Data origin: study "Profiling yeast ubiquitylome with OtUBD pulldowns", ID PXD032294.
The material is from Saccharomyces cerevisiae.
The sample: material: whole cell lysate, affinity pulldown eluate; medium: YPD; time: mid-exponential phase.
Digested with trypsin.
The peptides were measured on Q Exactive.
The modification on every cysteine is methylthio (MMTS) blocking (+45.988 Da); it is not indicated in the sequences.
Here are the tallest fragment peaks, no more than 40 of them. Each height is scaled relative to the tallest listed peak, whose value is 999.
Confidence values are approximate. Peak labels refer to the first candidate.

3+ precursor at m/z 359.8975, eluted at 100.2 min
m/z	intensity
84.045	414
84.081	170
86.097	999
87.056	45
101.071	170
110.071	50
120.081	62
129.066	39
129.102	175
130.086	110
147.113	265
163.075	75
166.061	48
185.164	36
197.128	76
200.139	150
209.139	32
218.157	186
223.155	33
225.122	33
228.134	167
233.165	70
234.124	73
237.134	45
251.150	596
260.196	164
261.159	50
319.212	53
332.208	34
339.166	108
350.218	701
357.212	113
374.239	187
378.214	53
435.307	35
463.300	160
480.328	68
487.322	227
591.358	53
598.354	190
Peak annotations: {"y1": 147.11, "y2": 260.20, "y3": 374.24, "y4": 487.32, "b2": 251.15, "b3": 350.22, "b4": 463.30, "b5": 591.36, "y1-H2O": 129.10, "y1-NH3": 130.09, "y3-NH3": 357.21, "y5-NH3": 598.35, "b3-H2O": 332.21, "a2": 223.16, "a4": 435.31, "internal LN-CO": 200.14, "internal HV-CO": 209.14, "internal LN": 228.13, "internal HV": 237.13, "Q-NH3 immonium": 84.05, "K-NH3 immonium": 84.08, "L/I immonium": 86.10, "N immonium": 87.06, "Q immonium": 101.07, "H immonium": 110.07}
Candidate: LHVLQLNIK 0.99
Modified residues: none
Formula: C50H88N14O12
Error: +0.1 ppm
Share of listed intensity explained: 84%
Backbone bonds with an ion: 7 of 8
Species: Saccharomyces cerevisiae
Observed mass: 1076.671 Da
Order not fixed by the main ion series: L1-H2